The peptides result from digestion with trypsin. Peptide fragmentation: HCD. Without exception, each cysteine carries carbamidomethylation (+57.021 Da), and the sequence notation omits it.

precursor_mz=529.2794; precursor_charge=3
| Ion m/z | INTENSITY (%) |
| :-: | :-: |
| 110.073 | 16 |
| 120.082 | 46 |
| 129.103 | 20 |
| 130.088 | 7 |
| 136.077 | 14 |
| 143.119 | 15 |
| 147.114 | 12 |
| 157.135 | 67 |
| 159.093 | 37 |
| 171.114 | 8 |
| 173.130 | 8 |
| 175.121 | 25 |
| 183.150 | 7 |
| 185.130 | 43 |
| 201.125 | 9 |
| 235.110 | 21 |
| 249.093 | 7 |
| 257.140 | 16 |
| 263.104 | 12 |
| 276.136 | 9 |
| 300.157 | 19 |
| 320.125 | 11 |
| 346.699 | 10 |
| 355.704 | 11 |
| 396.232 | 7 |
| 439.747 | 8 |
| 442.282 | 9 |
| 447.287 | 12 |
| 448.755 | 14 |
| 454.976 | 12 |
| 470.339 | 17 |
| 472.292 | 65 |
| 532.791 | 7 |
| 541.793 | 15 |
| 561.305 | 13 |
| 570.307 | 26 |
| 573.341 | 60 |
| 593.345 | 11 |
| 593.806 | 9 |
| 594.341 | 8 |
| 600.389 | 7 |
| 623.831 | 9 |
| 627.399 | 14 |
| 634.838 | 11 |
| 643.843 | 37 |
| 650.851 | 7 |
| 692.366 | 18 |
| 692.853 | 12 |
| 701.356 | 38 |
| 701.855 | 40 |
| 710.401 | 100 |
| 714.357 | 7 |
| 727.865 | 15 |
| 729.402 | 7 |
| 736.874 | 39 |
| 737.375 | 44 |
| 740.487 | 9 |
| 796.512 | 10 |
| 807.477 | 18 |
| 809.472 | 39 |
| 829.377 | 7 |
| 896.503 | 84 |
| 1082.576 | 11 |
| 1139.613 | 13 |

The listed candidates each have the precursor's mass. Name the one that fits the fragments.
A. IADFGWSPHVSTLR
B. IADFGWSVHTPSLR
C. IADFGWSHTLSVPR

Option B, IADFGWSVHTPSLR. Ion types: b and y; matched: 13 for A, 17 for B and 13 for C.

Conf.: 99%
Explained peaks: y1 (175.121), y4 (472.292), y5 (573.341), y6 (710.401), y6^2 (355.704), y7 (809.472), y8 (896.503), y8^2 (448.755), y9 (1082.576), y9^2 (541.793), y10 (1139.613), y10^2 (570.307), y11^2 (643.843), y12^2 (701.356), y13^2 (736.874), b2 (185.130), b3 (300.157), y6-18^2 (346.699), y7-18^2 (396.232), y8-18^2 (439.747), y9-18^2 (532.791), y10-18^2 (561.305), y11-18^2 (634.838), y13-18^2 (727.865), a2 (157.135), int(SL-28) (173.130), int(SL) (201.125), int(DF-28) (235.110), int(DF) (263.104), int(DFG) (320.125), immonium H (110.073), immonium F (120.082), immonium W (159.093), y12^2 isotope (701.855), y13^2 isotope (737.375)